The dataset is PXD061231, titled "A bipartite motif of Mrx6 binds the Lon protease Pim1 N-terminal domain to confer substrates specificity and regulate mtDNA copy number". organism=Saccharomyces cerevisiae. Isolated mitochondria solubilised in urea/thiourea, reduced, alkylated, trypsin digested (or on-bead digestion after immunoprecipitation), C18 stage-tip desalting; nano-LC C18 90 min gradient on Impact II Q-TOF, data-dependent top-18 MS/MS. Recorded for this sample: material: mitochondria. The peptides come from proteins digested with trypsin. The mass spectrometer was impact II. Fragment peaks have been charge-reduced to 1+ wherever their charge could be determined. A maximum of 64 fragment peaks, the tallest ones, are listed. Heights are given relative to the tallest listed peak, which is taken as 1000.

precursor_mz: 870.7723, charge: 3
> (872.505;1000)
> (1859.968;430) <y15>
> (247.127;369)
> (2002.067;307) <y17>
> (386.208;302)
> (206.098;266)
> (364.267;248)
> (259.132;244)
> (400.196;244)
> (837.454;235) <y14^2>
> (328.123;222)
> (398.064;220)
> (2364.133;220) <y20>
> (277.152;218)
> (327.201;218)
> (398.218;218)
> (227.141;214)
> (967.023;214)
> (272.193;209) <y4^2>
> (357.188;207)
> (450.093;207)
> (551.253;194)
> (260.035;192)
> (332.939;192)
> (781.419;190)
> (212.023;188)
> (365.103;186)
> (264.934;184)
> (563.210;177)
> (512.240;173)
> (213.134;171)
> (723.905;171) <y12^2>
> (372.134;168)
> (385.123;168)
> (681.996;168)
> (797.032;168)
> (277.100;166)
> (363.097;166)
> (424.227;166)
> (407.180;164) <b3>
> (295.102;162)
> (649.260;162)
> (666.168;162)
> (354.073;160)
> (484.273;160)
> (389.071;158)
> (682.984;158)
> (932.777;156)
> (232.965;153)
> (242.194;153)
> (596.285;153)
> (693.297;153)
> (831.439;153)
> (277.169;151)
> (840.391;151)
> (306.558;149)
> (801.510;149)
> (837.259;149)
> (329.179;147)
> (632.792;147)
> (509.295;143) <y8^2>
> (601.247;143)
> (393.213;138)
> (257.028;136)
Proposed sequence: FVC[+57.0215]SDAAWLNNVTDNVFNVLRR, high, 90%
Mods: carbamidomethylation on C3
Formula: C115H176N34O34S
Calculated mass: 2609.2809 Da
Intensity explained: 14%
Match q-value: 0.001
Protein: Protein ARG5,6, mitochondrial (ARG5,6, Q01217)
Stretches of unproven order: F1-V2, S4-D5, L9-N10, N11-D14, N15-N18, V19-R22